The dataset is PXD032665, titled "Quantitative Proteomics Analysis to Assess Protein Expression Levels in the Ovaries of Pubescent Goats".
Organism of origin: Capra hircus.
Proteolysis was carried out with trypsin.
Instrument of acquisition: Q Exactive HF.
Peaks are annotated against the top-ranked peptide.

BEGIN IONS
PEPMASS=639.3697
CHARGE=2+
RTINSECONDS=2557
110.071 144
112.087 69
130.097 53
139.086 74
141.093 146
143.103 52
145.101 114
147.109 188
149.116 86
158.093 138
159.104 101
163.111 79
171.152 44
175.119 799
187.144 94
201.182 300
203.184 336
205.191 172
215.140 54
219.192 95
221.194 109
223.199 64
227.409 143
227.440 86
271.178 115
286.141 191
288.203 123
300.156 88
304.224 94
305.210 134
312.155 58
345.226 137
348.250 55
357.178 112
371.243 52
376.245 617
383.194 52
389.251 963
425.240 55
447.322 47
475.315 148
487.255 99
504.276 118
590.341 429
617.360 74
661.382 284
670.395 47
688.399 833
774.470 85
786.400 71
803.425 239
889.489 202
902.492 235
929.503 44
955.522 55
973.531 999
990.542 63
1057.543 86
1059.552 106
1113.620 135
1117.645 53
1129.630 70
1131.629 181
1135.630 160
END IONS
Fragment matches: y1 (175.119); y2 (288.203); y3 (389.251); y4 (504.276); y5 (617.360); y6 (688.399); y7 (803.425); y8 (902.492); b1 (376.245); b2 (475.315); b3 (590.341); b4 (661.382); b5 (774.470); b6 (889.489); b7 (990.542); y1-NH3 (158.093); y2-NH3 (271.178); y3-H2O (371.243); y4-NH3 (487.255); y6-H2O (670.395); y7-NH3 (786.400); a1 (348.250); a2 (447.322); TL-CO internal (187.144); TL internal (215.140); VDA internal (286.141); DAL internal (300.156); immonium R-NH3 (112.087); tag ion (305.210)
Best match: [iTRAQ8plex]-AVDALDTLR, 99%
Matched intensity: 57%
Backbone bonds with an ion: 8 of 8
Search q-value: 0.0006
Observed mass: 1276.725 Da
Residues whose order the peaks leave open: none